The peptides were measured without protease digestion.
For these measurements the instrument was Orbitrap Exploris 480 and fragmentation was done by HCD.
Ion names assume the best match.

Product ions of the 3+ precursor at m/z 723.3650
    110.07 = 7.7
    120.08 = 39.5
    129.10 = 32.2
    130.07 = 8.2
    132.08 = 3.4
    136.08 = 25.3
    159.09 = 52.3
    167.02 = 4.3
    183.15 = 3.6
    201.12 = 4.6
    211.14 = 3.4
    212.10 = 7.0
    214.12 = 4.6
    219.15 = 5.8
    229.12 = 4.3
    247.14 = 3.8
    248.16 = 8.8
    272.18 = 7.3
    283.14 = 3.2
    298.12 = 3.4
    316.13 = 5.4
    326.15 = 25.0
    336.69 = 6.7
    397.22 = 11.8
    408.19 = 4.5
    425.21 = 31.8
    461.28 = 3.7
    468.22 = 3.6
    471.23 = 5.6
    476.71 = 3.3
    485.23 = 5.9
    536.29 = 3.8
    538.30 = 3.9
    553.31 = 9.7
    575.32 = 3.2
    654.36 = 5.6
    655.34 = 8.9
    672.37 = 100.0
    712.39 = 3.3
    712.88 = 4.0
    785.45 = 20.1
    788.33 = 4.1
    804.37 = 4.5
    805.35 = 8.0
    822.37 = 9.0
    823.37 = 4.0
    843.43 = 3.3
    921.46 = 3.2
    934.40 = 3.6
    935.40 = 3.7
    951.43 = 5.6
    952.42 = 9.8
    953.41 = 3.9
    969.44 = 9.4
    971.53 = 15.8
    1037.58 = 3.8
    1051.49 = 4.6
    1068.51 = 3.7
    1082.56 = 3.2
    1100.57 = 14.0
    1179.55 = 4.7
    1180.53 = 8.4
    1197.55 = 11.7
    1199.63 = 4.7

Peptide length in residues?
Residue count: 18.

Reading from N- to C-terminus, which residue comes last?
Threonine, i.e. T.

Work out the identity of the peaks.
248.16 y(2); 461.28 y(4); 575.32 y(5); 672.37 y(6); 336.69 y(6)++; 785.45 y(7); 971.53 y(8); 1100.57 y(9); 1199.63 y(10); 822.37 b(7); 969.44 b(8); 485.23 b(8)++; 1068.51 b(9); 1197.55 b(10); 654.36 y(6)-H2O; 655.34 y(6)-NH3; 1082.56 y(9)-H2O; 468.22 b(4)-NH3; 804.37 b(7)-H2O; 805.35 b(7)-NH3; 951.43 b(8)-H2O; 952.42 b(8)-NH3; 476.71 b(8)-NH3++; 1051.49 b(9)-NH3; 1179.55 b(10)-H2O; 1180.53 b(10)-NH3; 183.15 int IP-CO; 201.12 int VE-CO; 211.14 int IP; 212.10 int PN; 214.12 int NV; 219.15 int FV-CO; 229.12 int VE; 247.14 int FV; 316.13 int EW; 326.15 int PNN; 425.21 int PNNV; 553.31 int PNNVK; 120.08 imm. F; 136.08 imm. Y; 159.09 imm. W

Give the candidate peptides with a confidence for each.
QNKNSSYFVEWIPNNVKT - 99%

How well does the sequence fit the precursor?
+1.5 ppm, based on a calculated m/z of 723.3639.

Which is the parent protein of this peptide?
Tubulin beta-4B chain (TUBB4B, P68371, Homo sapiens), residues 334 to 351; the same sequence is also encoded elsewhere (other genes: 3).